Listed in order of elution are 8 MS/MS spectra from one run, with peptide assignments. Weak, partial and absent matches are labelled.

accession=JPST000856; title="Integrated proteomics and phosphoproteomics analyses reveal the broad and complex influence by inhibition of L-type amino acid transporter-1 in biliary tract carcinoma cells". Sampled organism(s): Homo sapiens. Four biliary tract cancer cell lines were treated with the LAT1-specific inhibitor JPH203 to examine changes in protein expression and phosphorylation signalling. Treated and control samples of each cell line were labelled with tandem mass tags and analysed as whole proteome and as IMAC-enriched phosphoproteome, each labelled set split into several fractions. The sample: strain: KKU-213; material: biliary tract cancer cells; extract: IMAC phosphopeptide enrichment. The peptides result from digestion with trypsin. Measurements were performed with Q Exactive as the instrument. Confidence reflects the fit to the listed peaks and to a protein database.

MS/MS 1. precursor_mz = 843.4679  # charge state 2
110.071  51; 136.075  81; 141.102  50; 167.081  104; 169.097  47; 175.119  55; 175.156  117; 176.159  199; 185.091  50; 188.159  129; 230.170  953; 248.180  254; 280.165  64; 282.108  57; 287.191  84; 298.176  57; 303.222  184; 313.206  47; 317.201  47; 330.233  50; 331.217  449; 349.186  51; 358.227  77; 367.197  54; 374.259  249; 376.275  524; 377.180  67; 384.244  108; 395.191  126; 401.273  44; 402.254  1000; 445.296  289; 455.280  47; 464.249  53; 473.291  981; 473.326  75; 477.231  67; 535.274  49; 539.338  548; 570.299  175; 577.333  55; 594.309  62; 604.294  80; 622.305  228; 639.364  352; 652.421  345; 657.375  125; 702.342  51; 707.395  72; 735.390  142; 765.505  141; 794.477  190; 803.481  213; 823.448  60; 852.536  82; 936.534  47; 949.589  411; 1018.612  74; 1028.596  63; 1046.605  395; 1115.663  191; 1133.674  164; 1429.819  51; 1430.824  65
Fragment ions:
  376.28 y1+ +K[TMT6plex]
  539.34 y2+ +Y
  652.42 y3+ +L
  765.51 y4+ +L
  852.54 y5+ +S
  949.59 y6+ +P
  331.22 b1+ +[TMT6plex]-T
  402.25 b2+ +A
  473.29 b3+ +A
  1018.61 y7-H3PO4+
  1115.66 y8-H3PO4+
  384.24 b2-H2O+
  455.28 b3-H2O+
  639.36 b5-H3PO4+
  823.45 b7-H3PO4+
  936.53 b8-H3PO4+
  303.22 a1+
  374.26 a2+
  445.30 a3+
  794.48 precursor-H3PO4++
  141.10 internal AP-CO
  167.08 internal PS-H2O
  169.10 internal AP
  185.09 internal PS
  280.17 internal PSL-H2O
  298.18 internal PSL
  136.08 immonium Y
  230.17 whole tag
First choice: [TMT6plex]-TAAPS[Phospho]PSLLYK[TMT6plex]
Assignment confidence: confident, 98%
Matched intensity: 68%
Order not shown by the fragments: P4-S5

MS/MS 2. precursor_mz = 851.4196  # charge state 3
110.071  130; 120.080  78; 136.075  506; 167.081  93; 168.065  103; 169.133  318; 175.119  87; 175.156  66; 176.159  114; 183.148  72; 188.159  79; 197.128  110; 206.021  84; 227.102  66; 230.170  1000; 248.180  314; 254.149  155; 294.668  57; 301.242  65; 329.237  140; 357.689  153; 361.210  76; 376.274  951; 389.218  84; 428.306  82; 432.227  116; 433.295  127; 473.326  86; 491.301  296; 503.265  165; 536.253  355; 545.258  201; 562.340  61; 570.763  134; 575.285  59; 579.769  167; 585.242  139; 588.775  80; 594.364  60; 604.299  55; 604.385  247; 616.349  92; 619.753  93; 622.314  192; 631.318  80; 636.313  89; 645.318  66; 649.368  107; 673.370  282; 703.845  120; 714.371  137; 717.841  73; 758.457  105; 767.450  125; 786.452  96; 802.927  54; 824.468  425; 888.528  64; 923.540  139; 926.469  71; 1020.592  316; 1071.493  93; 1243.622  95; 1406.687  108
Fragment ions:
  376.27 y1+ +K[TMT6plex]
  491.30 y2+ +D
  604.39 y3+ +L
  767.45 y4+ +Y
  824.47 y5+ +G
  923.54 y6+ +V
  1020.59 y7+ +P
  432.23 b2+ +[TMT6plex]-SD
  294.67 b3++ +R
  585.24 b9++
  714.37 b5-H3PO4+
  357.69 b5-H3PO4++
  1071.49 b9-H3PO4+
  536.25 b9-H3PO4++
  579.77 b10-H3PO4++
  619.75 b10-H2O++
  636.31 b11-H3PO4++
  717.84 b12-H3PO4++
  169.13 internal PV-CO
  197.13 internal PV
  254.15 internal PVG
  645.32 internal PVGYLD
  136.08 immonium Y
  230.17 whole tag
First choice: [TMT6plex]-SDRGS[Phospho]GQGDSLYPVGYLDK[TMT6plex]
Assignment confidence: confident, 98%
Matched intensity: 59%
Order not shown by the fragments: S1-D2, G4-D9, S10-Y12

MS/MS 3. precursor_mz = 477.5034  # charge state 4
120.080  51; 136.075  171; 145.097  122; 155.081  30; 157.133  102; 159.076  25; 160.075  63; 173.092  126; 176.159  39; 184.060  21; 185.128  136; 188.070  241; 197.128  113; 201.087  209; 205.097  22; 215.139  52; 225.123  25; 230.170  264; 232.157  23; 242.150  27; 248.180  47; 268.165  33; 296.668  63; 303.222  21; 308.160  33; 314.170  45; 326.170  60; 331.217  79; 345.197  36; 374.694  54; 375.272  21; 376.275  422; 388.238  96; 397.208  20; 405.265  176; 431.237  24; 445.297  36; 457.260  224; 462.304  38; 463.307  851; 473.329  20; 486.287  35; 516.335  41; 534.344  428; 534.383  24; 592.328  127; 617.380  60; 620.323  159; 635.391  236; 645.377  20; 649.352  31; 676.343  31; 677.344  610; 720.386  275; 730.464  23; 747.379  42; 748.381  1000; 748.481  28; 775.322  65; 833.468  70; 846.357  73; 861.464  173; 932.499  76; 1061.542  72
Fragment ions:
  376.28 y1+ +K[TMT6plex]
  463.31 y2+ +S
  232.16 y2++
  534.34 y3+ +A
  635.39 y4+ +T
  748.48 y5+ +I
  331.22 b1+ +[TMT6plex]-T
  388.24 b2+ +G
  775.32 b5+ +S[Phospho]YG
  846.36 b6+ +A
  445.30 y2-H2O+
  516.34 y3-H2O+
  617.38 y4-H2O+
  730.46 y5-H2O+
  457.26 b3-H3PO4+
  620.32 b4-H3PO4+
  677.34 b5-H3PO4+
  748.38 b6-H3PO4+
  861.46 b7-H3PO4+
  932.50 b8-H3PO4+
  1061.54 b9-H3PO4+
  303.22 a1+
  145.10 internal TA-CO
  155.08 internal TA-H2O
  157.13 internal AL-CO
  159.08 internal AS
  173.09 internal TA
  185.13 internal AL
  197.13 internal IT-H2O
  201.09 internal AE
  215.14 internal IT
  242.15 internal GAL
  314.17 internal LAE
  136.08 immonium Y
  230.17 whole tag
First choice: [TMT6plex]-TGS[Phospho]YGALAEITASK[TMT6plex]
Assignment confidence: confident, 99%
Matched intensity: 78%
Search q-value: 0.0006
Order not shown by the fragments: S3-G5, L7-E9

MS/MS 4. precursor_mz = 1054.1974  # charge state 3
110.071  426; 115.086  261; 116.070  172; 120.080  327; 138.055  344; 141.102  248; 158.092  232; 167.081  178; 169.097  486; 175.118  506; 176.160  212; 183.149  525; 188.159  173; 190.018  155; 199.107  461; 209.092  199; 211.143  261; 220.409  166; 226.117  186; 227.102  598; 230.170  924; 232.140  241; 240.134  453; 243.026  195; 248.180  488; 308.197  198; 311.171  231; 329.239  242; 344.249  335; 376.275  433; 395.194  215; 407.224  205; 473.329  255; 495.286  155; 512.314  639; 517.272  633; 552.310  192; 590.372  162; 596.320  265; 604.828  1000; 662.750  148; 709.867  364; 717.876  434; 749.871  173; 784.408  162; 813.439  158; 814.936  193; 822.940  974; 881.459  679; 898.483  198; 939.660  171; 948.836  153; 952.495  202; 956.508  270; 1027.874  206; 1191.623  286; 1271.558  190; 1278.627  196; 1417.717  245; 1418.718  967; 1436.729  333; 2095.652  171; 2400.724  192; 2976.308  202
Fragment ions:
  175.12 y1+ +R
  517.27 y5+
  898.48 y9+
  604.83 y13++
  717.88 y15++ +PE
  822.94 y17++ +PL
  813.44 b6+
  407.22 b6++
  158.09 y1-NH3+
  784.41 y8-NH3+
  881.46 y9-NH3+
  952.50 y10-NH3+
  1191.62 y13-NH3+
  1417.72 y15-NH3+
  512.31 b3-H2O+
  1418.72 b11-H3PO4+
  709.87 b11-H3PO4++
  814.94 b13-H3PO4++
  141.10 internal PA-CO
  169.10 internal PA
  183.15 internal PL-CO
  199.11 internal PE-CO
  209.09 internal PE-H2O
  211.14 internal PL
  226.12 internal PAG
  227.10 internal PE
  240.13 internal PAA
  308.20 internal PLP
  311.17 internal PAAA
  395.19 internal PEPA
  120.08 immonium F
  230.17 whole tag
First choice: [TMT6plex]-RGSGPEIFT[Phospho]FDPLPEPAAAPAGRPSASR
Assignment confidence: probable, 90%
Matched intensity: 64%
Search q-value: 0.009
Order not shown by the fragments: R1-E6, I7-D11, P12-L13, P14-E15, P16-A19, P20-R23, P24-S27

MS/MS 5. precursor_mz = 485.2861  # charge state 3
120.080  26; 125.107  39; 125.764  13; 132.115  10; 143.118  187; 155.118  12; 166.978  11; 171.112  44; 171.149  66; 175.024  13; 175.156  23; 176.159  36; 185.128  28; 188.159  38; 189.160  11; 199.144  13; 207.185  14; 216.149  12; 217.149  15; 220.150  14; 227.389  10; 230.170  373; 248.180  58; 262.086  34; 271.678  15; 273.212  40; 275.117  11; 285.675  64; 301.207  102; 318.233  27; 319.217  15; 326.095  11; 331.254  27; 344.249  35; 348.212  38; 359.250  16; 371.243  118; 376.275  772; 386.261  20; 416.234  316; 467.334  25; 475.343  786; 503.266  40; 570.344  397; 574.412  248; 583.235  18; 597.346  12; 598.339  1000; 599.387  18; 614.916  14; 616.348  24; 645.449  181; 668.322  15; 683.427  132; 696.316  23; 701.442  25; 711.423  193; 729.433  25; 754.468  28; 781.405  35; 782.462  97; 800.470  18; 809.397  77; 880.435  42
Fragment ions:
  376.28 y1+ +K[TMT6plex]
  475.34 y2+ +V
  574.41 y3+ +V
  645.45 y4+ +A
  301.21 b1+ +[TMT6plex]-A
  416.23 b2+ +D
  583.24 b3+ +S[Phospho]
  696.32 b4+ +L
  809.40 b5+ +L
  880.44 b6+ +A
  359.25 y1-NH3+
  598.34 b4-H3PO4+
  711.42 b5-H3PO4+
  782.46 b6-H3PO4+
  273.21 a1+
  668.32 a4+
  781.41 a5+
  143.12 internal AV-CO
  171.11 internal AV
  171.15 internal VV-CO
  185.13 internal LA
  199.14 internal VV
  230.17 whole tag
First choice: [TMT6plex]-ADS[Phospho]LLAVVK[TMT6plex]
Assignment confidence: confident, 99%
Matched intensity: 75%
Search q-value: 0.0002
Order not shown by the fragments: none

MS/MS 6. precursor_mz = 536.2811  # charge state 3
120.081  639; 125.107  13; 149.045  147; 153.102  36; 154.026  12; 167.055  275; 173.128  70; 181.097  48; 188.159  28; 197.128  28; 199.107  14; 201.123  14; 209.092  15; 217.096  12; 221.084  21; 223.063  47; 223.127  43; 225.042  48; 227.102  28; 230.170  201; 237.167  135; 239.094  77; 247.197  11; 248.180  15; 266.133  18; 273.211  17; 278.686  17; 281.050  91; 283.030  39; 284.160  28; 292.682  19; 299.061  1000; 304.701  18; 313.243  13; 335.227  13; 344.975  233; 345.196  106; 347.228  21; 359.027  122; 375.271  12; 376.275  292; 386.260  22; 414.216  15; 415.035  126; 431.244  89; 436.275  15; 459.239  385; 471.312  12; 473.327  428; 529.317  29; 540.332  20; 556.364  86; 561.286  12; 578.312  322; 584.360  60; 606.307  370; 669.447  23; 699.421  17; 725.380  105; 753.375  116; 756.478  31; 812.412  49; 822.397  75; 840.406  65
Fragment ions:
  376.28 y1+ +K[TMT6plex]
  473.33 y2+ +P
  237.17 y2++
  345.20 b1+ +[TMT6plex]-D
  459.24 b2+ +N
  606.31 b3+ +F
  753.38 b4+ +F
  840.41 b5+ +S
  556.36 y3-H3PO4+
  278.69 y3-H3PO4++
  669.45 y4-H3PO4+
  335.23 y4-H3PO4++
  756.48 y5-H3PO4+
  822.40 b5-H2O+
  431.24 a2+
  578.31 a3+
  725.38 a4+
  812.41 a5+
  173.13 internal SL-CO
  201.12 internal SL
  120.08 immonium F
  230.17 whole tag
First choice: [TMT6plex]-DNFFSLT[Phospho]PK[TMT6plex]
Assignment confidence: confident, 99%
Matched intensity: 56%
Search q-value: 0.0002
Order not shown by the fragments: L6-T7

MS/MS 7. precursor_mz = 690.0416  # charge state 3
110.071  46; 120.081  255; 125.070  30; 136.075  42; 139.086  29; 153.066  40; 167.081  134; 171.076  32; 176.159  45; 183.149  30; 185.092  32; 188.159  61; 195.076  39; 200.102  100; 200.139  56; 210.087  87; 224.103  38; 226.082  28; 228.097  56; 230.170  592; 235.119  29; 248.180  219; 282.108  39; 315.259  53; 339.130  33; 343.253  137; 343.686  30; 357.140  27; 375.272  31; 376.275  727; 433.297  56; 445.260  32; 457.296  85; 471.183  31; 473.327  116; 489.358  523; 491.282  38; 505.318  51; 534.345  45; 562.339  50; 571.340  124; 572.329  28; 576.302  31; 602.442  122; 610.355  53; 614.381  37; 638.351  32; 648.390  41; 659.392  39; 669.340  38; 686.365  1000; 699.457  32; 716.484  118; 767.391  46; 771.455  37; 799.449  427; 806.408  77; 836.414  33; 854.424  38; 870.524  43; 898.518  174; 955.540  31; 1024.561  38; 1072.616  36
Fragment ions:
  376.28 y1+ +K[TMT6plex]
  489.36 y2+ +L
  602.44 y3+ +L
  716.48 y4+ +N
  806.41 y12++
  343.25 b1+ +[TMT6plex]-L
  457.30 b2+ +N
  571.34 b3+ +N
  686.37 b4+ +D
  799.45 b5+ +L
  898.52 b6+ +V
  955.54 b7+ +G
  699.46 y4-NH3+
  1072.62 y8-H3PO4+
  854.42 y13-H2O++
  669.34 b4-NH3+
  1024.56 b8-H3PO4+
  315.26 a1+
  771.46 a5+
  870.52 a6+
  230.17 whole tag
First choice: [TMT6plex]-LNNDLVGS[Phospho]TENLLK[TMT6plex]
Assignment confidence: possible, 60%
Not ruled out: [TMT6plex]-LNNDLVGST[Phospho]ENLLK[TMT6plex] (unlikely, 35%)
The fragments leave the site open.

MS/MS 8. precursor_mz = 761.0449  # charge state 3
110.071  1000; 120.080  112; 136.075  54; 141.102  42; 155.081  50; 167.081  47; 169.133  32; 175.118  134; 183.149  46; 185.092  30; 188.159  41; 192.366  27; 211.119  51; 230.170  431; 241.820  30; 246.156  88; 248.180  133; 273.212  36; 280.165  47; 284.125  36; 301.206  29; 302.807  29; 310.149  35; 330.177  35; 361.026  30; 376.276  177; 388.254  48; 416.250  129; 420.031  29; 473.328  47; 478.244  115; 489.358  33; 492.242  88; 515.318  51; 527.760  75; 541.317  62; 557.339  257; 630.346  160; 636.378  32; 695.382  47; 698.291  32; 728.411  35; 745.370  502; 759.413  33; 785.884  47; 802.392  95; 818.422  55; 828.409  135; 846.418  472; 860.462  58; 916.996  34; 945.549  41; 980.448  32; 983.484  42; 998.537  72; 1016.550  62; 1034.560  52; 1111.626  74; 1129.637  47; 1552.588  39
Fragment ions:
  175.12 y1+ +R
  246.16 y2+ +A
  557.34 y5+ +PIT
  416.25 b1+ +[TMT6plex]-W
  515.32 b2+ +V
  630.35 b3+ +D
  745.37 b4+ +D
  846.42 b5+ +T
  983.48 b6+ +H
  492.24 b6++
  527.76 b7++ +A
  330.18 y3-NH3+
  860.46 y8-H3PO4+
  1016.55 y10-H3PO4+
  1129.64 y11-H3PO4+
  828.41 b5-H2O+
  388.25 a1+
  818.42 a5+
  310.15 internal THA
  110.07 immonium H
  120.08 immonium F
  230.17 whole tag
First choice: [TMT6plex]-WVDDTHALGVFSS[Phospho]PITAR
Assignment confidence: probable, 85%
Not ruled out: [TMT6plex]-WVDDTHALGVFS[Phospho]SPITAR (unlikely, 15%)
The fragments leave the site open.
Matched intensity: 68%
Order not shown by the fragments: L8-S13, P14-T16